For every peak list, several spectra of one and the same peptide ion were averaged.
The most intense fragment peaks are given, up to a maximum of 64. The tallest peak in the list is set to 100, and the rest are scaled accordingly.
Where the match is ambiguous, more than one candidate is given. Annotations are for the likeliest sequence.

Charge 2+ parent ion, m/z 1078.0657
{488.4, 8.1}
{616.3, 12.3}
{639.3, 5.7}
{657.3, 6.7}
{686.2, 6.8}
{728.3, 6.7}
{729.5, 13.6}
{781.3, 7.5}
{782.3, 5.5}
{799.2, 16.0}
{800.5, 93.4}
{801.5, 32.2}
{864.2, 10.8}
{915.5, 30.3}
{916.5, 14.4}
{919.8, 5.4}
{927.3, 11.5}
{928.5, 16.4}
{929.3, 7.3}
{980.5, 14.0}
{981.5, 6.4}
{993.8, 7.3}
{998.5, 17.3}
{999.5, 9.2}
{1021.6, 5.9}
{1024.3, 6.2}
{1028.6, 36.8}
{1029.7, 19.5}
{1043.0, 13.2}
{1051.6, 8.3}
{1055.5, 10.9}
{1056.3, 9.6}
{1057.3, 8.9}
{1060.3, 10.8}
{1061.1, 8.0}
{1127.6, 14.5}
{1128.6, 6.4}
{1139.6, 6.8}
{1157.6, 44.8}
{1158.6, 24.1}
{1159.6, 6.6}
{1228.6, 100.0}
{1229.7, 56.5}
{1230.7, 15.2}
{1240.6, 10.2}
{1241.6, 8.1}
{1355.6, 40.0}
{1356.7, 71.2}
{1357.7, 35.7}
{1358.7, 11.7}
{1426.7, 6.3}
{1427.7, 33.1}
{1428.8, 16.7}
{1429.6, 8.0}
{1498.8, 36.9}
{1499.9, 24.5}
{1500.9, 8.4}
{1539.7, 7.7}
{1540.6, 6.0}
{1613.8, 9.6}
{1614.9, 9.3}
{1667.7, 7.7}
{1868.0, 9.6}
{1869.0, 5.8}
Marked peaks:
y4 488.4
y5 +Q 616.3
y6 +L 729.5
y7 +A 800.5
y8 +D 915.5
y9 +L 1028.6
y10 +E 1157.6
y11 +A 1228.6
y12 +K 1356.7
y13 +A 1427.7
y14 +A 1498.8
y15 +D 1613.8
y16^2 +L 864.2
y17^2 +E 928.5
y19^2 +GE 1021.6
b6 657.3
b7 +A 728.3
b10 +AKA 998.5
b11 +E 1127.6
b12 +L 1240.6
b13 +D 1355.6
b14 +A 1426.7
b15 +L 1539.7
b16 +Q 1667.7
b18 +AE 1868.0
y10-H2O 1139.6
b6-H2O 639.3
b8-H2O 781.3
b10-H2O 980.5
y7+i 801.5
y8+i 916.5
b10+i 999.5
y9+i 1029.7
b11+i 1128.6
y10+i 1158.6
y11+i 1229.7
b12+i 1241.6
y12+i 1357.7
y13+i 1428.8
y14+i 1499.9
b15+i 1540.6
y15+i 1614.9
b18+i 1869.0
Candidate: LGEELDAAKAELDALQAEIR (prob. 0.99)
PTMs: none; Molecular formula: C92H155N25O34; Theoretical neutral mass: 2154.1168 Da; Share of listed intensity explained: 83%; Bond coverage: 16 of 19; Organism: Escherichia coli; Stretches of unproven order: G2-E3, A17-E18, I19-R20

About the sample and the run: The sample under study is from Escherichia coli. Fragmented using CID. Low-resolution MS/MS; allow 0.5 m/z on fragment masses.